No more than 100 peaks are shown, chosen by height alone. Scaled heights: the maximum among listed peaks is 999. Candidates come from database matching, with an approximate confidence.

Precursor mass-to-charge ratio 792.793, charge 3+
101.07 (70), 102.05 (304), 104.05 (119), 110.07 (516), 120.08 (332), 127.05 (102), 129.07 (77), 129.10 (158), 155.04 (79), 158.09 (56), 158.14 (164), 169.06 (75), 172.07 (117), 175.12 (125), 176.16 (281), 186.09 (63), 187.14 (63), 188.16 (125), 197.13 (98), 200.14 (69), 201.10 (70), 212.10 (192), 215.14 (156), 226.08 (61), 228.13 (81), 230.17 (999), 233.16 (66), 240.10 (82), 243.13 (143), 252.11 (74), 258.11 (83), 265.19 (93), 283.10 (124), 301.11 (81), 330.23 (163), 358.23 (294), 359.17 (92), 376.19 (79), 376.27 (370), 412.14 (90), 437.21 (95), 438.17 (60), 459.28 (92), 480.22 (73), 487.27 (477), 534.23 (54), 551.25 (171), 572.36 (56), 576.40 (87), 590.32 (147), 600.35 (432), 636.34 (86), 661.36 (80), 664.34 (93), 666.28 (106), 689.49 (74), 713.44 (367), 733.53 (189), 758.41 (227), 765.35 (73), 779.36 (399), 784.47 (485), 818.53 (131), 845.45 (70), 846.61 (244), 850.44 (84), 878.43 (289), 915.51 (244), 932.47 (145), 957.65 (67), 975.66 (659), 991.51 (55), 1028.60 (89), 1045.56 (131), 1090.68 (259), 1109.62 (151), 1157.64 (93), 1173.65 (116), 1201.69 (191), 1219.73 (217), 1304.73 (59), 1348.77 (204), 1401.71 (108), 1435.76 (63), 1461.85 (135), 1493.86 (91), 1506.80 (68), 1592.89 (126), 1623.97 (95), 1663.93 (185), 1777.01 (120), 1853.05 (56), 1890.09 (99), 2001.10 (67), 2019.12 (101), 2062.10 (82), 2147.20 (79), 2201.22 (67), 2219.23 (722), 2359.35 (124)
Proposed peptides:
  [+229.1629]-QELLAMLEEDELK[+229.1629]K[+229.1629] | 99%
Formula: C97[13C]12H185N20[15N]3O32S
Monoisotopic mass: 2375.3590 Da
Intensity explained: 46%
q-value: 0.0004
Precursor neutral mass: 2375.357 Da
Residues the ladder does not order: none
Peak labels:
  230.17 whole tag
  975.66 y4
  784.47 b5
  487.27 b2
  600.35 b3
  376.27 y1
  713.44 b4
  102.05 imm(E)
  358.23 b1
  1090.68 y5
  915.51 b6
  846.61 y3
  1219.73 y6
  1348.77 y7
  733.53 y2
  1663.93 y10
  330.23 a1
  1461.85 y8
  1592.89 y9
  1777.01 y11
  104.05 imm(M)
  1401.71 b10
  2019.12 y13
  1890.09 y12
  1157.64 b8
  459.28 a2
  1028.60 b7
  101.07 imm(Q)
  2001.10 b13
  957.65 y4-H2O
  572.36 a3

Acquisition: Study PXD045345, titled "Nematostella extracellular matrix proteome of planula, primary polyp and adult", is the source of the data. Biological source: Nematostella vectensis. Recorded for this sample: material: decellularized mesoglea (extracellular matrix). The protease used was trypsin. Analysis was carried out on Q Exactive.